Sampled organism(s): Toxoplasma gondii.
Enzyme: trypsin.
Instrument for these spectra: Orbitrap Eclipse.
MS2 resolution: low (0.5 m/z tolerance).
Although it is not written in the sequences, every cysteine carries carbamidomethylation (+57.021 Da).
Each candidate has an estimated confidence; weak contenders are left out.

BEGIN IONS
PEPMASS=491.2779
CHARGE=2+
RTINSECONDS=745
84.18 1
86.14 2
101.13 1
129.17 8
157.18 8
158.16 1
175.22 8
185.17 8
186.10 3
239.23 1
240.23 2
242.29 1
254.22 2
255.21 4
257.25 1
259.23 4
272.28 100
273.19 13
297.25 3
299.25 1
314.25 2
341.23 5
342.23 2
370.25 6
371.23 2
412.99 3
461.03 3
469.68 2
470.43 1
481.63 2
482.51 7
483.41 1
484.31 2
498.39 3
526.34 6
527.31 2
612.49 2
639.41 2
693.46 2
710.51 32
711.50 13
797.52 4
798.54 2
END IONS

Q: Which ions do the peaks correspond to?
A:
y_1 175.22
y_2 272.28
y_4 484.31
y_7 797.52
b_2 185.17
b_5 498.39
b_7 710.51
y_2-H2O 254.22
y_2-NH3 255.21
precursor-H2O++ 482.51
Imm-L/I 86.14
b_7 isotope 711.50
y_7 isotope 798.54

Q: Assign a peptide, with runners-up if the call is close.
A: ALGQKPDPR, almost certain, 99%

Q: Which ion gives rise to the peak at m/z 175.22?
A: Assignment for m/z 175.22: y_1, i.e. the last residue (R), charge 1+.

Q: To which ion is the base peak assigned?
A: At m/z 272.28: y_2, corresponding to the last 2 residues (PR), charge 1+.